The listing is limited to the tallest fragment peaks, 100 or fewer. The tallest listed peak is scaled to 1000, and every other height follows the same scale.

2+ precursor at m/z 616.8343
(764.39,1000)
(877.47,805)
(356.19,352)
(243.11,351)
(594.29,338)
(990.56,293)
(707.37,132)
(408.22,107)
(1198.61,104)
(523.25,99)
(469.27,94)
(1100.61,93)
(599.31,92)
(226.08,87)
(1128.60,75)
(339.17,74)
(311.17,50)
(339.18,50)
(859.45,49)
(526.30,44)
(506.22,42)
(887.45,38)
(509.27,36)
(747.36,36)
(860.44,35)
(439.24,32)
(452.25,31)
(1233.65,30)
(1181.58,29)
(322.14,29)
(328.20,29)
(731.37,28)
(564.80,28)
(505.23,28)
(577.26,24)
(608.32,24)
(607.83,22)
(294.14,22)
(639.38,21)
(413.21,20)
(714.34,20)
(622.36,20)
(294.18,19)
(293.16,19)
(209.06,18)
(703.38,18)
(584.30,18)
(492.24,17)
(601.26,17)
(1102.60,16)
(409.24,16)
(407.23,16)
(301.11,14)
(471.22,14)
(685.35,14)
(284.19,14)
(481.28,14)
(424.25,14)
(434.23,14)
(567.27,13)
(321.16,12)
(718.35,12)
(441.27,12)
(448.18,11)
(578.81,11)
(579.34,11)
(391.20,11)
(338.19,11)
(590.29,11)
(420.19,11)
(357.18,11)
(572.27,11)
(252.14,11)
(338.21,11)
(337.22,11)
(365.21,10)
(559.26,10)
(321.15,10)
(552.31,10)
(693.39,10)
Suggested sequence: NQILGIADNFK
Confidence: 0.99
Modified residues: none
Precursor error: -1.7 ppm
Backbone bonds with an ion: 8 of 10
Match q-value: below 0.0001
Source protein: Phosphoheptose isomerase (gmhA, B2UNE0)
Order taken from the database: N1-Q2, F10-K11
Fragment annotation: y2 at 294.18, y3 at 408.22, y4 at 523.25, y5 at 594.29, y6 at 707.37, y7 at 764.39, y8 at 877.47, y8^2 at 439.24, y9 at 990.56, b2 at 243.11, b3 at 356.19, b4 at 469.27, b5 at 526.30, b6 at 639.38, y3-NH3 at 391.20, y5-NH3 at 577.26, y7-NH3 at 747.36, y8-NH3 at 860.44, y10-H2O at 1100.61, b2-NH3 at 226.08, b3-NH3 at 339.17, b4-NH3 at 452.25, b5-NH3 at 509.27, b6-NH3 at 622.36, b7-NH3 at 693.39, a3 at 328.20, precursor-H2O^2 at 607.83, precursor-NH3^2 at 608.32, internal ILG at 284.19, internal ADN at 301.11, internal GIAD at 357.18, internal ADNF at 448.18

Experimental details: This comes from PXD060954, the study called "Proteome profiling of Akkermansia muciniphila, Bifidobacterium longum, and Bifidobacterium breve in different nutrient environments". Derived from Akkermansia muciniphila ATCC BAA-835. Conditions of this sample: strain: ATCC BAA-835; treatment: monoculture; medium: BHI base medium; material: cell pellet; time: 24 h. Cleavage enzyme: trypsin. Instrument = timsTOF Pro.